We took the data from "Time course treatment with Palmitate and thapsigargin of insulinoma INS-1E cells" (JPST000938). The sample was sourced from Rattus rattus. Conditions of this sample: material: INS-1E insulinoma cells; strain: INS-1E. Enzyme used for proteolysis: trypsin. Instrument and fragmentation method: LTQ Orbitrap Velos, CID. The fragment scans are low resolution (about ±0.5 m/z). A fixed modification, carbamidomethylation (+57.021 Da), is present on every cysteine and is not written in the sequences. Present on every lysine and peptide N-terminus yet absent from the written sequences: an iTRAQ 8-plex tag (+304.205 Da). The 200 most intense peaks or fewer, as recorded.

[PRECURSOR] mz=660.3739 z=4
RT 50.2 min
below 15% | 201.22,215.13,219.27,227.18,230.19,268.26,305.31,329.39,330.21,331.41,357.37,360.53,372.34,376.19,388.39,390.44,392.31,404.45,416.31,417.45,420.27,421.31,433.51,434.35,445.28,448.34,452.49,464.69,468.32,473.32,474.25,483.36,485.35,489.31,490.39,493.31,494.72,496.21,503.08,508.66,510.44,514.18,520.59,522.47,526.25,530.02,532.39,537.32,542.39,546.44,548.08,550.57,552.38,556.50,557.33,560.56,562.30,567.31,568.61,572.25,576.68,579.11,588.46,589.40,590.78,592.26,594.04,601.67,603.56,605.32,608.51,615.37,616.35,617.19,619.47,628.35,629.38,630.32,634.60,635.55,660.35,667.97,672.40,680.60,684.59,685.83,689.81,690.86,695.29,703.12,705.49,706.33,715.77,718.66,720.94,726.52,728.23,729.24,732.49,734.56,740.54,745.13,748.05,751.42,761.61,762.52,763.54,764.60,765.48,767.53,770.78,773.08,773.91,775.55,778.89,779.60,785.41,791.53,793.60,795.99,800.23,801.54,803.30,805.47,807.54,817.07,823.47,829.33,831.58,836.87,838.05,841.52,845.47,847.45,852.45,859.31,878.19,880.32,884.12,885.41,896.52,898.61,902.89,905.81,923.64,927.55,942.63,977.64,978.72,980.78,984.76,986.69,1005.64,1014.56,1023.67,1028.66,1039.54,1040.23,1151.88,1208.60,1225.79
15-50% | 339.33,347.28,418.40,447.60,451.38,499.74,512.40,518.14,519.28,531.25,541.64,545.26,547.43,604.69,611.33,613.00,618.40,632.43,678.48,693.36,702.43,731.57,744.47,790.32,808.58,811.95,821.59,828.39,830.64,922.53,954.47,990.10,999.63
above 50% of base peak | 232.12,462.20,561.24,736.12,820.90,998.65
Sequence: LLFDETQGKPAVAVVDN(deam)GR
Confidence: confident
Modifications: deamidation on N17
Chemical formula: C103[13C]14H192N30[15N]2O36
Mass error: +2.9 ppm
Share of listed intensity explained: 35%
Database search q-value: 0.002
Measured neutral mass: 2637.466 Da
Stretches of unproven order: G18-R19
Peak identities: 232.12 y2, 347.28 y3, 418.40 b1, 451.38 y9++, 462.20 y4, 499.74 y10++, 531.25 b2, 561.24 y5, 562.30 y5 13C, 678.48 b3, 731.57 y7, 732.49 y7 13C, 744.47 y12++, 775.55 b4-H2O, 793.60 b4, 808.58 y13++, 820.90 b9++, 830.64 y8, 831.58 y8 13C, 922.53 b5, 954.47 b12++, 990.10 b13++, 998.65 y10, 999.63 y10 13C, 1023.67 b6, 1039.54 b14++, 1208.60 b8